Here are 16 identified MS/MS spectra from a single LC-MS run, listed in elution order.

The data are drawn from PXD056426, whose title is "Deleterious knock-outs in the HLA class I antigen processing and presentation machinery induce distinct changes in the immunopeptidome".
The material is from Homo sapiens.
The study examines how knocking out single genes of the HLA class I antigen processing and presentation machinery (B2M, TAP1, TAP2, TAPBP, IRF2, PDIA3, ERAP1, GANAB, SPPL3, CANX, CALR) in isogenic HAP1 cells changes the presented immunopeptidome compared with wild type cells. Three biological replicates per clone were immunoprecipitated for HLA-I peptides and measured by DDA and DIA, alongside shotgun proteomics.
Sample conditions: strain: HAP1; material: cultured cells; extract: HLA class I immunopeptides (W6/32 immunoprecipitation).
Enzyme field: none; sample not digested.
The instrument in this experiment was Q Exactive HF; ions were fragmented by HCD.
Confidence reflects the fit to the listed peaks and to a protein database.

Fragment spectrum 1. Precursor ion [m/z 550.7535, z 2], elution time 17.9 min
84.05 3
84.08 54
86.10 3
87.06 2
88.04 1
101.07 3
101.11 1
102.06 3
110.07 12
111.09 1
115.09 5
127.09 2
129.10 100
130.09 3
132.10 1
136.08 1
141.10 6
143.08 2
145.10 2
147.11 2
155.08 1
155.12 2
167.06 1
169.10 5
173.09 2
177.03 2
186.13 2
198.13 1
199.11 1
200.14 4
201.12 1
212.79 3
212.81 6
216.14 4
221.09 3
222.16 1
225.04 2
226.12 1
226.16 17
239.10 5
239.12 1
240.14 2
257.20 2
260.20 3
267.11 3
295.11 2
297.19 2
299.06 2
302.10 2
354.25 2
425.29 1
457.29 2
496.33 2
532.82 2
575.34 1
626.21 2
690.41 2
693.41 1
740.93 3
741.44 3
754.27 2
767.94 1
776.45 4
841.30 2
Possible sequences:
* HEDDEQSKL (confidence 90%)
PTMs: none; Precursor mass error: +13.0 ppm; Protein match: Dedicator of cytokinesis protein 9 (DOCK9, Q9BZ29); Measured neutral mass: 1099.492 Da; Stretches of unproven order: H1-E2, D3-E5
Assigned peaks: {"84.08": "immonium K-NH3", "110.07": "immonium H", "86.10": "immonium L/I", "101.07": "immonium Q", "267.11": "b2", "260.20": "y2", "84.05": "immonium E-H2O", "102.06": "immonium E", "626.21": "b5", "841.30": "b7", "754.27": "b6", "88.04": "immonium D", "132.10": "y1", "239.12": "a2", "101.11": "immonium K"}

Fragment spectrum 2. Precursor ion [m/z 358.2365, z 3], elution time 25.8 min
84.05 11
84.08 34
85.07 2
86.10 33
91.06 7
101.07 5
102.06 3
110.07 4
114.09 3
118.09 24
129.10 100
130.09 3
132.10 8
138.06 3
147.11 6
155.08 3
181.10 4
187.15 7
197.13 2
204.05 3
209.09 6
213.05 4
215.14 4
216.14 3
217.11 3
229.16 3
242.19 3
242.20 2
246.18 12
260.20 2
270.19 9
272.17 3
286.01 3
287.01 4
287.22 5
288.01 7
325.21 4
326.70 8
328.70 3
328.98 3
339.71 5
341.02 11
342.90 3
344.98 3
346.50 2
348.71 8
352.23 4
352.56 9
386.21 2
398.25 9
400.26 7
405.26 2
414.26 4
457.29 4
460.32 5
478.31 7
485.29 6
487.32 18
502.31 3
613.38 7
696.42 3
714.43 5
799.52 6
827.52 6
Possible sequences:
* RLQSKTIKV (confidence 99%)
PTMs: none; Precursor mass error: +10.5 ppm; Protein match: ELAV-like protein 1 (ELAVL1, Q15717); Measured neutral mass: 1071.688 Da; Stretches of unproven order: R1-L2
Assigned peaks: {"84.08": "immonium K-NH3", "86.10": "immonium L/I", "118.09": "y1", "246.18": "y2", "84.05": "immonium Q-NH3", "352.56": "precursor-NH3^3", "270.19": "b2", "398.25": "b3", "348.71": "b6-H2O^2", "613.38": "b5", "478.31": "b8^2", "799.52": "a7", "827.52": "b7", "485.29": "b4", "101.07": "immonium Q", "714.43": "b6", "460.32": "y4", "352.23": "precursor-H2O^3", "414.26": "b7^2", "457.29": "a4", "696.42": "b6-H2O", "229.16": "y2-NH3", "242.20": "a2", "405.26": "b7-H2O^2"}

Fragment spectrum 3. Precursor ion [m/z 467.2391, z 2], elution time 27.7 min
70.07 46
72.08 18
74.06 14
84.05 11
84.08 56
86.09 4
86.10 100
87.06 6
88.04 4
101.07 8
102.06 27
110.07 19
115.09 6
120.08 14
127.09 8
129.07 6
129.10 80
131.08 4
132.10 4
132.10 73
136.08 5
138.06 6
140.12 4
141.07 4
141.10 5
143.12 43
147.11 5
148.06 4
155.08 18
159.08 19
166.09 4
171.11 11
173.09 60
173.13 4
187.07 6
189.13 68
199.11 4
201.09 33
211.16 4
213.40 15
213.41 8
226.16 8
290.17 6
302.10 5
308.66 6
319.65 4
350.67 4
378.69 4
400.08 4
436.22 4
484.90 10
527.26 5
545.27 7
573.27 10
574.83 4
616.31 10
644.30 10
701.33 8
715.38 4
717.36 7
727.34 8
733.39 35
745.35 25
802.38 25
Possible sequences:
* AESREATGL (confidence 99%)
PTMs: none; Precursor mass error: +7.8 ppm; Protein match: Zinc finger protein with KRAB and SCAN domains 1 (ZKSCAN1, P17029); Measured neutral mass: 932.464 Da; Stretches of unproven order: A1-E2, S3-E5
Assigned peaks: {"86.10": "immonium L/I", "132.10": "y1", "189.13": "y2", "173.09": "a2", "733.39": "y7", "201.09": "b2", "102.06": "immonium E", "802.38": "b8", "745.35": "b7", "159.08": "int TG", "74.06": "immonium T", "84.05": "immonium E-H2O", "171.11": "y2-H2O", "644.30": "b6", "573.27": "b5", "616.31": "a6", "727.34": "b7-H2O", "717.36": "a7", "545.27": "a5", "290.17": "y3", "141.07": "int TG-H2O", "131.08": "int TG-CO", "715.38": "y7-H2O"}

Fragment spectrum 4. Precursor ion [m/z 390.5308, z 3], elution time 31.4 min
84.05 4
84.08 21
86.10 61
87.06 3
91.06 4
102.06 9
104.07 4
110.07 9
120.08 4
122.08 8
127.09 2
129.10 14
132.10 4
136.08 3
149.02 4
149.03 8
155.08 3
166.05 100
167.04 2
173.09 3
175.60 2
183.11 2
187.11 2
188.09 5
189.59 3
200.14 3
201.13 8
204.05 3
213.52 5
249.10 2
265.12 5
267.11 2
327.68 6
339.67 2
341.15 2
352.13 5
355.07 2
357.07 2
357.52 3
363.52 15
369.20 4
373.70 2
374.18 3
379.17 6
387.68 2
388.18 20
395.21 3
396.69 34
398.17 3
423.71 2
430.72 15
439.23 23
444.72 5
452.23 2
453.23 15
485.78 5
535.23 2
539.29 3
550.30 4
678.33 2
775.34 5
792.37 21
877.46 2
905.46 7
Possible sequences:
* KEHGPENIVM(+15.99) (confidence 99%)
PTMs: oxidation on M10; Precursor mass error: +13.6 ppm; Protein match: Ras-related protein Rab-31 (RAB31, Q13636); Measured neutral mass: 1168.571 Da; Stretches of unproven order: K1-H3, P5-E6
Assigned peaks: {"166.05": "y1", "86.10": "immonium L/I", "396.69": "b7^2", "792.37": "b7", "84.08": "immonium K-NH3", "388.18": "b7-NH3^2", "453.23": "b8^2", "110.07": "immonium H", "102.06": "immonium E", "201.13": "y2-CH4SO", "905.46": "b8", "444.72": "b8-NH3^2", "265.12": "y2", "84.05": "immonium E-H2O", "369.20": "precursor-CH4SO^3", "189.59": "b3-NH3^2", "395.21": "b3", "155.08": "int GP", "87.06": "immonium N", "398.17": "int GPEN", "341.15": "int PEN", "877.46": "a8", "127.09": "int GP-CO", "678.33": "b6", "452.23": "b4", "267.11": "int EH", "387.68": "b7-H2O^2", "249.10": "int EH-H2O", "339.67": "b6^2"}

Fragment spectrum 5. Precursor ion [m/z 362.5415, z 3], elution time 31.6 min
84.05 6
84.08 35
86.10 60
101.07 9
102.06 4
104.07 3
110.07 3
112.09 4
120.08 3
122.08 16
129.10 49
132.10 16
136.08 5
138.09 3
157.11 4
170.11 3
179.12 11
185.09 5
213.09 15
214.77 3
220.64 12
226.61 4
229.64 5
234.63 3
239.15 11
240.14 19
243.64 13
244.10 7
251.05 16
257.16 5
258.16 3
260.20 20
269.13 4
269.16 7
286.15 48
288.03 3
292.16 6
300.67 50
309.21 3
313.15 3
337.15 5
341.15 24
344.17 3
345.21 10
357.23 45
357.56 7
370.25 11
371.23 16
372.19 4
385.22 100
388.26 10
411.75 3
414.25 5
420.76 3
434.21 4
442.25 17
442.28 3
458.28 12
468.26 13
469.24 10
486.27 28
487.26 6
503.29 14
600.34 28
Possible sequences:
* REVTPDQKL (confidence 99%)
PTMs: none; Precursor mass error: +13.8 ppm; Protein match: PRELI domain-containing protein 1, mitochondrial (PRELID1, Q9Y255); Measured neutral mass: 1084.603 Da; Stretches of unproven order: R1-E2
Assigned peaks: {"385.22": "b3", "86.10": "immonium L/I", "300.67": "y5^2", "286.15": "b2", "357.23": "a3", "84.08": "immonium K-NH3", "600.34": "y5", "486.27": "b4", "341.15": "int PDQ", "260.20": "y2", "132.10": "y1", "371.23": "y3-NH3", "213.09": "int PD", "503.29": "y4", "243.64": "b4^2", "468.26": "b4-H2O", "458.28": "a4", "370.25": "y3-H2O", "388.26": "y3", "469.24": "b4-NH3", "101.07": "immonium Q", "244.10": "int DQ", "84.05": "immonium E-H2O", "257.16": "int QK", "185.09": "int PD-CO", "112.09": "immonium R-NH3", "372.19": "int DQK", "269.13": "b2-NH3", "102.06": "immonium E", "258.16": "a2", "234.63": "b4-H2O^2"}

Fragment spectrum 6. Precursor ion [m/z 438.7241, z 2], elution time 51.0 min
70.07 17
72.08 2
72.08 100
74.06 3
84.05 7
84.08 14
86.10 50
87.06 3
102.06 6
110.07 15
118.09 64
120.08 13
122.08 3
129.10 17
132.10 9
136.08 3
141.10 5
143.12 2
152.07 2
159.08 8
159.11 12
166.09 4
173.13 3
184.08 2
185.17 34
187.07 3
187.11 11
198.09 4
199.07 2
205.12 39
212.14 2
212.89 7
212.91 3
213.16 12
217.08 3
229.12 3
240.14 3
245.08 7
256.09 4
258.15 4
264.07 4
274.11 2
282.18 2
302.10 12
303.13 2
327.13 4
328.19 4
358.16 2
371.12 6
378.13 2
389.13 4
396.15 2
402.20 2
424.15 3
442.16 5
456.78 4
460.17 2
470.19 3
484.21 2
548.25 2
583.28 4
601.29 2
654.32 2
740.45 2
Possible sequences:
* VLDEGSASV (confidence 99%)
PTMs: none; Precursor mass error: +11.4 ppm; Protein match: Dual specificity protein phosphatase 2 (DUSP2, Q05923); Measured neutral mass: 875.434 Da; Stretches of unproven order: V1-L2, E4-S6
Assigned peaks: {"118.09": "y1", "86.10": "immonium L/I", "205.12": "y2", "185.17": "a2", "213.16": "b2", "302.10": "int DEG", "187.11": "y2-H2O", "84.05": "immonium E-H2O", "102.06": "immonium E", "328.19": "b3", "389.13": "int DEGS", "583.28": "b6-H2O", "258.15": "y3-H2O", "256.09": "int EGS-H2O", "303.13": "int GSAS", "402.20": "y5-H2O", "274.11": "int EGS", "72.08": "immonium V", "601.29": "b6", "654.32": "b7-H2O", "358.16": "int LDE"}

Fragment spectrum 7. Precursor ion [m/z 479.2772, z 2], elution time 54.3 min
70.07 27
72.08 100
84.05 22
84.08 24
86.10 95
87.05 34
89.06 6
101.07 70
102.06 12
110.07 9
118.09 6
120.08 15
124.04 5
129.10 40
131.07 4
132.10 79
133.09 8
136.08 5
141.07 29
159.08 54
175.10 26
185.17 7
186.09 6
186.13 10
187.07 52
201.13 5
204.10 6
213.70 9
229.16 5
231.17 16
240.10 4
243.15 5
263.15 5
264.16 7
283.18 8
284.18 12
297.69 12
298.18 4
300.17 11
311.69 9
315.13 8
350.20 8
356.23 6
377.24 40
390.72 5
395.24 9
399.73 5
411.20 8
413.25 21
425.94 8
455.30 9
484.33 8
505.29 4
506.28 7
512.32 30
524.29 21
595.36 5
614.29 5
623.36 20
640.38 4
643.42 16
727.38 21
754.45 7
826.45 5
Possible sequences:
* GEQGGGKLVL (confidence 99%)
PTMs: none; Precursor mass error: +11.2 ppm; Protein match: Steroid hormone receptor ERR1 (ESRRA, P11474); Measured neutral mass: 956.540 Da; Stretches of unproven order: G1-E2, G4-K7
Assigned peaks: {"72.08": "immonium V", "86.10": "immonium L/I", "132.10": "y1", "101.07": "immonium Q", "159.08": "a2", "187.07": "b2", "84.08": "immonium K-NH3", "84.05": "immonium E-H2O", "727.38": "b8", "231.17": "y2", "643.42": "y7", "102.06": "immonium E", "300.17": "int GGGK", "186.13": "int GK", "315.13": "b3", "754.45": "y8-NH3", "186.09": "int QG", "356.23": "int GGKL", "614.29": "b7", "826.45": "b9", "243.15": "int GGK"}

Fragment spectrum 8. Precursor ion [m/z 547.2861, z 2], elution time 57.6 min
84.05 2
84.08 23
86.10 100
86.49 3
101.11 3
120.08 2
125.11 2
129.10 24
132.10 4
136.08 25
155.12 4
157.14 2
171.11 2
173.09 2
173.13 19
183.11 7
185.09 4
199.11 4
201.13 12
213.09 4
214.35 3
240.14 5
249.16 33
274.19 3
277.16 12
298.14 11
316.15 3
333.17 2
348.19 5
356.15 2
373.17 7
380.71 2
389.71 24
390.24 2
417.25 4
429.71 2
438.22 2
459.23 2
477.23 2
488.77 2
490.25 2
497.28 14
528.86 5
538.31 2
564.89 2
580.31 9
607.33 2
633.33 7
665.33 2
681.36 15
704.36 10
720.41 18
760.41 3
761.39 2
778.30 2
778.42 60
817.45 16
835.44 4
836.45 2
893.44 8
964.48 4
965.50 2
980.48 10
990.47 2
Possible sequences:
* LSDPTYREL (confidence 99%)
PTMs: none; Precursor mass error: +11.4 ppm; Protein match: Stress-induced-phosphoprotein 1 (STIP1, P31948); Measured neutral mass: 1092.558 Da; Stretches of unproven order: R7-E8
Assigned peaks: {"86.10": "immonium L/I", "778.42": "y6", "136.08": "immonium Y", "389.71": "y6^2", "173.13": "a2", "681.36": "y5", "201.13": "b2", "298.14": "b3-H2O", "980.48": "y8", "580.31": "y4", "893.44": "y7", "183.11": "b2-H2O", "185.09": "int DP-CO", "417.25": "y3", "132.10": "y1", "199.11": "int PT", "213.09": "int DP", "760.41": "y6-H2O", "316.15": "b3", "171.11": "int PT-CO", "761.39": "y6-NH3", "84.05": "immonium E-H2O", "380.71": "y6-H2O^2", "438.22": "y7-H2O^2"}

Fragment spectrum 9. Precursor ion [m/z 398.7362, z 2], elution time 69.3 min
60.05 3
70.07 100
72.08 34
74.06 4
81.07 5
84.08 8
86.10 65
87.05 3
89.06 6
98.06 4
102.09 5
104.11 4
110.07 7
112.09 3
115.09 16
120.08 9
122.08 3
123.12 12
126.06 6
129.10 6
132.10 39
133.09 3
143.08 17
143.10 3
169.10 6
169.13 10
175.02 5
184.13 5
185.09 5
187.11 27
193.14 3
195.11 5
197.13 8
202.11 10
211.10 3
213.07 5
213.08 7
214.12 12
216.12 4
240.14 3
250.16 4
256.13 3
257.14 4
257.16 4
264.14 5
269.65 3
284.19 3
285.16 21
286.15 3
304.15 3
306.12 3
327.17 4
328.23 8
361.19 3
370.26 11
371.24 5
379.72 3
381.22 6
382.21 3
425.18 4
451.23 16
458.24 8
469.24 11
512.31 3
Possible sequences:
* AAAAPSPVL (confidence 99%)
PTMs: none; Precursor mass error: +11.0 ppm; Measured neutral mass: 795.458 Da; Stretches of unproven order: P7-V8
Assigned peaks: {"70.07": "immonium P", "86.10": "immonium L/I", "132.10": "y1", "72.08": "immonium V", "285.16": "b4", "143.08": "b2", "115.09": "a2", "451.23": "b6-H2O", "214.12": "b3", "469.24": "b6", "169.13": "int PV-CO", "328.23": "y3", "197.13": "int PV", "381.22": "int PSPV", "169.10": "int AP", "185.09": "int PS", "257.16": "a4", "327.17": "int AAPS", "60.05": "immonium S", "512.31": "y5", "256.13": "int APS", "382.21": "b5", "240.14": "int AAP"}

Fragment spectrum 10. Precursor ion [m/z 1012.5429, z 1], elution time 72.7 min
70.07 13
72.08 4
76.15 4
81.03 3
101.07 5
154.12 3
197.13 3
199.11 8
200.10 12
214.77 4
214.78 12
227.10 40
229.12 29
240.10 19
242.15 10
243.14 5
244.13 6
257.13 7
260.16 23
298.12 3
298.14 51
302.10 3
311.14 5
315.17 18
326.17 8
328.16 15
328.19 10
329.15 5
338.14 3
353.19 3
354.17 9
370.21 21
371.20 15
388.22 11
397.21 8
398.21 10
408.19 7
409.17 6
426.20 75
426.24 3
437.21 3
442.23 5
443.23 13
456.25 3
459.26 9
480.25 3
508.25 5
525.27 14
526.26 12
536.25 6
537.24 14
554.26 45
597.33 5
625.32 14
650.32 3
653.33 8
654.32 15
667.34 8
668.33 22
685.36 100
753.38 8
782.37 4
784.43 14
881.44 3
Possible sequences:
* VEVPEAQQL (confidence 99%)
PTMs: none; Precursor mass error: +11.8 ppm; Protein match: Lysine-specific demethylase 5C (KDM5C, P41229); Measured neutral mass: 1011.536 Da; Stretches of unproven order: V1-E2, P4-E5
Assigned peaks: {"685.36": "y6", "426.20": "int PEAQ", "298.14": "int PEA", "554.26": "int PEAQQ", "229.12": "b2", "260.16": "y2", "668.33": "y6-NH3", "370.21": "y3-H2O", "328.16": "int AQQ", "625.32": "b6", "784.43": "y7", "70.07": "immonium P", "388.22": "y3", "328.19": "b3", "242.15": "y2-H2O", "459.26": "y4", "753.38": "b7", "326.17": "int EVP", "667.34": "y6-H2O", "397.21": "int VPEA", "101.07": "immonium Q", "442.23": "y4-NH3", "329.15": "int EAQ", "597.33": "a6", "311.14": "int EAQ-H2O", "72.08": "immonium V", "881.44": "b8"}

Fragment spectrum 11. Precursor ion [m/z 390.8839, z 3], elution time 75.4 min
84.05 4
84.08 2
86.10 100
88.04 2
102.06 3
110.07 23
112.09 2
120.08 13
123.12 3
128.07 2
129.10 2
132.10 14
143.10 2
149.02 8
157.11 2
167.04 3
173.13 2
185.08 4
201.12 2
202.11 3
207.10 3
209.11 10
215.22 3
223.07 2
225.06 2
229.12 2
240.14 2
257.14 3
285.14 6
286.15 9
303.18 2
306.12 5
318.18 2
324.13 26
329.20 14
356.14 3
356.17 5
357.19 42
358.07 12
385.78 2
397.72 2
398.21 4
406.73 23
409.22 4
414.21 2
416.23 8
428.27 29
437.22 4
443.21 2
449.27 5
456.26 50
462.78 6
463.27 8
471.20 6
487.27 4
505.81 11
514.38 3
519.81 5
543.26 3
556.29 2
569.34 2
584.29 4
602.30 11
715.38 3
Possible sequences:
* REAVLDAHFL (confidence 99%)
PTMs: none; Precursor mass error: +9.0 ppm; Protein match: Non-structural maintenance of chromosomes element 4 homolog A (NSMCE4A, Q9NXX6); Measured neutral mass: 1169.630 Da; Stretches of unproven order: R1-E2, H8-F9
Assigned peaks: {"86.10": "immonium L/I", "456.26": "b4", "357.19": "b3", "428.27": "a4", "324.13": "int DAH", "110.07": "immonium H", "329.20": "a3", "132.10": "y1", "120.08": "immonium F", "602.30": "y5", "209.11": "int AH", "286.15": "b2", "416.23": "y3", "471.20": "int DAHF", "285.14": "int HF", "356.17": "int AHF", "487.27": "y4", "437.22": "int LDAH", "84.05": "immonium E-H2O", "584.29": "y5-H2O", "715.38": "y6", "102.06": "immonium E", "257.14": "int HF-CO", "112.09": "immonium R-NH3", "229.12": "int LD", "569.34": "b5", "201.12": "int LD-CO", "88.04": "immonium D"}

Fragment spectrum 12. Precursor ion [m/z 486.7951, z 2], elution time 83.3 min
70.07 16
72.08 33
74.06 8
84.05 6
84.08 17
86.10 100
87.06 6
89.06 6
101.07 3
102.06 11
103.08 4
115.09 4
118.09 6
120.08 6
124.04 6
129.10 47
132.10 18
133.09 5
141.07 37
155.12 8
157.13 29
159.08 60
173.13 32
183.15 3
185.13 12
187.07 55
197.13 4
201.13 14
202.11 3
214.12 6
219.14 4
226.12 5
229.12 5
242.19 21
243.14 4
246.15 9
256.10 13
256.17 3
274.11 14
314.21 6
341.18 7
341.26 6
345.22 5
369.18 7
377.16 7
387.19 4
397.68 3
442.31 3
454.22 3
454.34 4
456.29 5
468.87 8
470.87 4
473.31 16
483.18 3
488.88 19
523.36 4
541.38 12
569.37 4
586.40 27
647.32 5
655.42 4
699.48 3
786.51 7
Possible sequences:
* GESILKVNL (confidence 99%)
PTMs: none; Precursor mass error: +10.8 ppm; Protein match: Isoaspartyl peptidase/L-asparaginase (ASRGL1, Q7L266); Measured neutral mass: 971.576 Da; Stretches of unproven order: G1-E2
Assigned peaks: {"86.10": "immonium L/I", "159.08": "a2", "187.07": "b2", "72.08": "immonium V", "173.13": "int SI-CO", "586.40": "y5", "242.19": "int LK", "132.10": "y1", "84.08": "immonium K-NH3", "473.31": "y4", "274.11": "b3", "201.13": "int SI", "256.10": "b3-H2O", "102.06": "immonium E", "246.15": "y2", "369.18": "b4-H2O", "786.51": "y7", "84.05": "immonium E-H2O", "214.12": "int VN", "341.26": "int LKV", "87.06": "immonium N", "314.21": "int SIL", "456.29": "y4-NH3", "229.12": "y2-NH3", "345.22": "y3", "569.37": "y5-NH3", "454.34": "int ILKV", "387.19": "b4", "699.48": "y6", "442.31": "int SILK"}

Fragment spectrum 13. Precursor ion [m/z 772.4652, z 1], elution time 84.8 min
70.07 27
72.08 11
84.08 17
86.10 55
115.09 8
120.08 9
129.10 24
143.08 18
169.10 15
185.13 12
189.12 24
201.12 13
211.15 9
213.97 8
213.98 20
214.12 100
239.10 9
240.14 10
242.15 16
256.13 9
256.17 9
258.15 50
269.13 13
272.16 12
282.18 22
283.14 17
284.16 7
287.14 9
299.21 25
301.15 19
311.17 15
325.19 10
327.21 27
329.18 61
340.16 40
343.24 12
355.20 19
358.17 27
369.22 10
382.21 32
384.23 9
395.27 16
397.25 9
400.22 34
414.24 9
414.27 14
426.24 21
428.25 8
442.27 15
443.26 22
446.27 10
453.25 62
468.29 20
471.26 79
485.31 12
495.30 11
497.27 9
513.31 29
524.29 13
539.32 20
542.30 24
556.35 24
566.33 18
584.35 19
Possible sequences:
* AAALSGLAV (confidence 85%)
* GVGLGSLAV (confidence 10%)
PTMs: none; Precursor mass error: +11.5 ppm; Measured neutral mass: 771.458 Da; Stretches of unproven order: A8-V9
Assigned peaks under the best match: {"214.12": "b3", "471.26": "b6", "453.25": "b6-H2O", "329.18": "int ALSG", "86.10": "immonium L/I", "258.15": "int LSG", "327.21": "b4", "299.21": "a4", "189.12": "y2", "556.35": "a7", "443.26": "a6", "584.35": "b7", "566.33": "b7-H2O", "143.08": "b2", "242.15": "int GLA", "272.16": "int ALS", "72.08": "immonium V", "446.27": "y5", "240.14": "int LSG-H2O", "414.24": "b5", "256.17": "int AAL", "428.25": "y5-H2O", "115.09": "a2"}

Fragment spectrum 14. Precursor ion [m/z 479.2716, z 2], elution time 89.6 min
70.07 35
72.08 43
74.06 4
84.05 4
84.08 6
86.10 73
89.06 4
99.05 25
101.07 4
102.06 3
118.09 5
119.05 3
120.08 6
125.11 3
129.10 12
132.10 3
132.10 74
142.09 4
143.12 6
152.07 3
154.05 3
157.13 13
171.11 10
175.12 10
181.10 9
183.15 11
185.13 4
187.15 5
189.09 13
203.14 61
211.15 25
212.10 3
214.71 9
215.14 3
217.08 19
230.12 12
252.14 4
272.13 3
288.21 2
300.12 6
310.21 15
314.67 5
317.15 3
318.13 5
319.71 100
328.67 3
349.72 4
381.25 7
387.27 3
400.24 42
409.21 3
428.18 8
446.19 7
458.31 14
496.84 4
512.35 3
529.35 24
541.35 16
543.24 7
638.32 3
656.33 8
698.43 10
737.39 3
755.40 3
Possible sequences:
* SETQPLVAL (confidence 99%)
PTMs: none; Precursor mass error: +11.3 ppm; Protein match: Ras-related protein Rab-28 (RAB28, P51157); Measured neutral mass: 956.529 Da; Stretches of unproven order: S1-E2
Assigned peaks: {"132.10": "y1", "86.10": "immonium L/I", "203.14": "y2", "72.08": "immonium V", "70.07": "immonium P", "211.15": "int PL", "217.08": "b2", "310.21": "int PLV", "189.09": "a2", "230.12": "int TQ", "183.15": "int PL-CO", "171.11": "int VA", "428.18": "b4-H2O", "656.33": "b6", "446.19": "b4", "543.24": "b5", "381.25": "int PLVA", "143.12": "int VA-CO", "300.12": "b3-H2O", "318.13": "b3", "101.07": "immonium Q", "185.13": "y2-H2O", "74.06": "immonium T", "84.05": "immonium E-H2O", "102.06": "immonium E", "638.32": "b6-H2O", "212.10": "int TQ-H2O", "737.39": "b7-H2O", "512.35": "y5", "755.40": "b7"}

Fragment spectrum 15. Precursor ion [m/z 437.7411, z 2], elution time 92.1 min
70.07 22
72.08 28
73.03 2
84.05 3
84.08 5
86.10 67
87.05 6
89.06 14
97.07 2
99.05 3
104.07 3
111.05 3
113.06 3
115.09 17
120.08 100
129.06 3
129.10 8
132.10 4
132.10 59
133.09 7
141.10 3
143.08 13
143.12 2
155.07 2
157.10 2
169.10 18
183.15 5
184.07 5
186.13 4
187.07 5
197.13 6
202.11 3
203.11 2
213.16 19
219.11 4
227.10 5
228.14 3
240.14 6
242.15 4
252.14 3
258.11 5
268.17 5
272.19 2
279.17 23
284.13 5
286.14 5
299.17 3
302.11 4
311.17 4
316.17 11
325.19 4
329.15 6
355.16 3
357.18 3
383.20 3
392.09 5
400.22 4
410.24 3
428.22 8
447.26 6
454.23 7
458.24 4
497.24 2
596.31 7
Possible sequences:
* AAVGEPAFL (confidence 99%)
PTMs: none; Precursor mass error: +9.2 ppm; Protein match: Cleavage and polyadenylation specificity factor subunit 1 (CPSF1, Q10570); Measured neutral mass: 873.468 Da; Stretches of unproven order: P6-A7
Assigned peaks: {"120.08": "immonium F", "86.10": "immonium L/I", "132.10": "y1", "72.08": "immonium V", "279.17": "y2", "70.07": "immonium P", "169.10": "int PA", "115.09": "a2", "143.08": "b2", "316.17": "int PAF", "129.10": "int VG-CO", "428.22": "b5", "596.31": "b7", "447.26": "y4", "227.10": "int EP", "286.14": "int VGE", "284.13": "int GEP", "187.07": "int GE", "400.22": "a5", "242.15": "b3", "219.11": "int AF", "383.20": "int VGEP", "299.17": "b4", "84.05": "immonium E-H2O", "141.10": "int PA-CO", "357.18": "int AVGE", "228.14": "int AVG", "355.16": "int GEPA", "157.10": "int VG"}

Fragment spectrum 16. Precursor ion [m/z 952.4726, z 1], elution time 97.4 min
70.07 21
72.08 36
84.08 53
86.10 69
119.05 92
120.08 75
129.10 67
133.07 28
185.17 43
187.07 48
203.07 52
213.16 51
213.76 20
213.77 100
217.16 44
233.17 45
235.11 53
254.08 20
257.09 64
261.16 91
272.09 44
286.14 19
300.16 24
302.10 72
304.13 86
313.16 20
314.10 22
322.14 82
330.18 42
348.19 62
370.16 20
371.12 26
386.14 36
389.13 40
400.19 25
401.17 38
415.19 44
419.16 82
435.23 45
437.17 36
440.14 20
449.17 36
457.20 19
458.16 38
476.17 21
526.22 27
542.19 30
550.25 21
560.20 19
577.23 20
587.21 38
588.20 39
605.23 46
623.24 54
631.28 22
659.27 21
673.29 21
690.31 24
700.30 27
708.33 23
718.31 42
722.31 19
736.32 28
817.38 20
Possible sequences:
* GEDSSFLVV (confidence 99%)
PTMs: none; Precursor mass error: +10.9 ppm; Protein match: Nuclear pore complex protein Nup88 (NUP88, Q99567); Measured neutral mass: 951.465 Da; Stretches of unproven order: G1-E2
Assigned peaks: {"304.13": "int SSF-H2O", "322.14": "int SSF", "120.08": "immonium F", "302.10": "b3", "86.10": "immonium L/I", "348.19": "int SFL", "623.24": "b6", "187.07": "b2", "605.23": "b6-H2O", "435.23": "int SSFL", "217.16": "y2", "330.18": "int SFL-H2O", "718.31": "b7-H2O", "389.13": "b4", "458.16": "b5-H2O", "437.17": "int DSSF", "72.08": "immonium V", "736.32": "b7", "371.12": "b4-H2O", "708.33": "a7", "476.17": "b5", "817.38": "b8-H2O"}